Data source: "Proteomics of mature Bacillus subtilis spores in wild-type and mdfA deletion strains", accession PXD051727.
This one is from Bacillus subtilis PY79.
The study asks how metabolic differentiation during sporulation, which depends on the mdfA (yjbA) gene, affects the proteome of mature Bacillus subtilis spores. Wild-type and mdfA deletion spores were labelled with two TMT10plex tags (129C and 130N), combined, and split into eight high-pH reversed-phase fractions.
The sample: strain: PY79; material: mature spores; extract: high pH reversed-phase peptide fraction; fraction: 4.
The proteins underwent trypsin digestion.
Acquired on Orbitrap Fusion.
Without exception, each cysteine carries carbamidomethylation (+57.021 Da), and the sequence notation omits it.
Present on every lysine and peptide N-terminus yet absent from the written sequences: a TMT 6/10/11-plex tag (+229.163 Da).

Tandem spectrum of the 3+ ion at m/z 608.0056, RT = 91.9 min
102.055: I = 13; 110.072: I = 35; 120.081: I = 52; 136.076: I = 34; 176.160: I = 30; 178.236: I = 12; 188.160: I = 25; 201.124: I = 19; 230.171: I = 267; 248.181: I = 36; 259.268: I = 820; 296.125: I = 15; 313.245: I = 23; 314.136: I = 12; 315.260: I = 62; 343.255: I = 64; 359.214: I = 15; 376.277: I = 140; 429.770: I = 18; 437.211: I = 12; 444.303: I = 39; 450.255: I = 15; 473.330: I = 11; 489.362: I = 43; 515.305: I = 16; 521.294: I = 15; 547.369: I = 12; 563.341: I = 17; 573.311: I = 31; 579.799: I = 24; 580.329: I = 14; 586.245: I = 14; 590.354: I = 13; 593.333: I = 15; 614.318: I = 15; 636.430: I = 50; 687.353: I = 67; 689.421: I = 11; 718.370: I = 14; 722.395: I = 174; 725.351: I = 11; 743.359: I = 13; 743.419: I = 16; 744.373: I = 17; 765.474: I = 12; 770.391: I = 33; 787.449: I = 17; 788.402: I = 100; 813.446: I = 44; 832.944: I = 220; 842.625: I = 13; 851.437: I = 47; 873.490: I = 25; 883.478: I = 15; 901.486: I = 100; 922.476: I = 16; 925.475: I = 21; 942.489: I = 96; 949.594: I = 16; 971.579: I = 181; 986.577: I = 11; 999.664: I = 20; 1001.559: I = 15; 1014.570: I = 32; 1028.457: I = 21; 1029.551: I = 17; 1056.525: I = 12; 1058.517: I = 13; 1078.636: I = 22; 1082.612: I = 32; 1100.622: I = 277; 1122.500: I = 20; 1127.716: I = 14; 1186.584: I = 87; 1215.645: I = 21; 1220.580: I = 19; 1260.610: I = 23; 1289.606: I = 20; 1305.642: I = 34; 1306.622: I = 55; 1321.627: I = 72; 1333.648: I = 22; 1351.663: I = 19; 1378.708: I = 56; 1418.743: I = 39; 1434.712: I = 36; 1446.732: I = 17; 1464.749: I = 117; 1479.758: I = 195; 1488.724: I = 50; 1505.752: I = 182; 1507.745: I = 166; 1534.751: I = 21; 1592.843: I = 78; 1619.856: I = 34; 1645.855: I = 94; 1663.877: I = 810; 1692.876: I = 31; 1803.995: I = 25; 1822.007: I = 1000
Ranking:
#1 ITYDEAIEFLK + a sodium ion in place of a proton (+21.982 Da) (site open): 0.90
From protein: Asparagine--tRNA ligase (asnS, P39772)
Residues: 277-287
Species: Bacillus subtilis
Measured neutral mass: 1820.995 Da
Fragment assignments: immonium E at 102.055, immonium F at 120.081, immonium Y at 136.076, tag ion at 230.171, a1 at 315.260, b1 at 343.255, y1 at 376.277, b2 at 444.303, y2 at 489.362, y3 at 636.430, b4 at 722.395, y4 at 787.449, b5 at 851.437, b6 at 922.476, y6 at 971.579, y7-18 at 1082.612, y7 at 1100.622, b8 at 1186.584, y8 at 1215.645, b9 at 1333.648, y9 at 1378.708, a10 at 1418.743, b10 at 1446.732, y10 at 1479.758, parent at 1822.007